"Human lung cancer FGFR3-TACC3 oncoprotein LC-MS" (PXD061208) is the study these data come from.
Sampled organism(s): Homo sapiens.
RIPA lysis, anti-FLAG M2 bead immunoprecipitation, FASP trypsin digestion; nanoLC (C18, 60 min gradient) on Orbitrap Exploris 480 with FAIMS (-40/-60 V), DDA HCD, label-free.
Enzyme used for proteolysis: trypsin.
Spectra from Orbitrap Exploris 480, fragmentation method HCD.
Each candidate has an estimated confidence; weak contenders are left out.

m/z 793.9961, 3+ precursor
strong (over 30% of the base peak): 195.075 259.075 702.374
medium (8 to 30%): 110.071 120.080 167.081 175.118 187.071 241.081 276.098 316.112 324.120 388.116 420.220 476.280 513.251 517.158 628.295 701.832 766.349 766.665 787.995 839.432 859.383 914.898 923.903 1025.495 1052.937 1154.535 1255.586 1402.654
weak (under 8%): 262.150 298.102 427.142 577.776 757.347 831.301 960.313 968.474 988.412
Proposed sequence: QM(ox)EEEGEEFTEGEHPETLSR, 99%
Modifications: oxidation on M2 | Error: -6.0 ppm | Bond coverage: 14 of 19 | From protein: Microtubule cross-linking factor 1 (MTCL1, Q9Y4B5) | Residues the ladder does not order: Q1-M2, G6-E7, P15-E16, T17-L18
Peaks accounted for: {"110.071": "imm(H)", "120.080": "imm(F)", "175.118": "y1", "187.071": "int. EG", "259.075": "b2-NH3", "262.150": "y2", "276.098": "b2", "298.102": "int. EEG-H2O", "316.112": "int. EEG", "388.116": "b3-NH3", "420.220": "y7++", "476.280": "y4", "513.251": "y9++", "517.158": "b4-NH3", "577.776": "y10++", "628.295": "y11++", "701.832": "y12++", "702.374": "y6", "757.347": "y13-H2O++", "766.349": "y13++", "787.995": "precursor-H2O+++", "831.301": "b14-NH3++", "839.432": "y7", "859.383": "y15++", "914.898": "y16-H2O++", "923.903": "y16++", "960.313": "b8-H2O", "968.474": "y8", "1025.495": "y9", "1052.937": "y18++", "1154.535": "y10", "1255.586": "y11", "1402.654": "y12"}